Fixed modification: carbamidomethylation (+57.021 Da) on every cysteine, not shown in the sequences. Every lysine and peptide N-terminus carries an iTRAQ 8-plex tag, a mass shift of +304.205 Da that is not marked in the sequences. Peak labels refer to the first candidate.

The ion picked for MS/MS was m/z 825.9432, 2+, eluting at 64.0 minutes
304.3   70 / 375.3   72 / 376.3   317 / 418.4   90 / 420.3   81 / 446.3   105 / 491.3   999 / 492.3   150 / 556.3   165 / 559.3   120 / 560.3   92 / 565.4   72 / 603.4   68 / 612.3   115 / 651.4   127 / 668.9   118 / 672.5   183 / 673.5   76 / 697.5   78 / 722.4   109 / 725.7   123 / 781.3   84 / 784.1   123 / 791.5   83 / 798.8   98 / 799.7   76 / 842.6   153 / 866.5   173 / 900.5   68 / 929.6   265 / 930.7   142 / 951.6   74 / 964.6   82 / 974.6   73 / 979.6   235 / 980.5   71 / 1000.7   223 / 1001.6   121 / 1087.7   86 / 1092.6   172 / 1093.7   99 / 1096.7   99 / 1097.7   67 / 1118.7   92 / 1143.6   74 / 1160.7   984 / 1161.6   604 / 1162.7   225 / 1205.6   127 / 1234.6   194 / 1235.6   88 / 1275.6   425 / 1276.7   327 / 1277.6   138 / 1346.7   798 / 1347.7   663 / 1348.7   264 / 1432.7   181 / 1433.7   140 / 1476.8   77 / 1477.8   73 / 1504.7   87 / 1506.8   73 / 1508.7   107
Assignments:
| m/z | ion |
|---|---|
| 491.3 | b2 |
| 1160.7 | y11 |
| 1161.6 | y11 M+1 |
| 1275.6 | y12 |
| 376.3 | b1 |
| 929.6 | y9 |
| 979.6 | b7 |
| 1000.7 | y10 |
| 672.5 | y6 |
| 866.5 | b6 |
| 1092.6 | b8 |
| 842.6 | y8 |
| 492.3 | b2 M+1 |
| 930.7 | y9 M+1 |
| 651.4 | b3 |
| 1205.6 | b9 |
| 1001.6 | y10 M+1 |
| 559.3 | y5 |
| 722.4 | b4 |
| 446.3 | y4 |
| 1093.7 | b8 M+1 |
| 781.3 | a5 |
| 791.5 | b5-H2O |
| 1476.8 | b12 |
| 673.5 | y6 M+1 |
| 951.6 | a7 |
| 1143.6 | y11-NH3 |
| 1477.8 | b12 M+1 |
| 375.3 | y3 |
| 980.5 | b7 M+1 |
| 304.3 | y2 |
Matches: {"ADCASGILLAAER": "99%"}
PTMs: only the fixed ones; Monoisotopic mass: 1649.8714 Da; Error: +0.3 ppm; Share of listed intensity explained: 56%

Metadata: Species of origin: Rattus rattus. The proteins underwent trypsin digestion. Fragmentation was carried out by CID, with LTQ Orbitrap Velos as the instrument. Fragment tolerance: 0.5 m/z.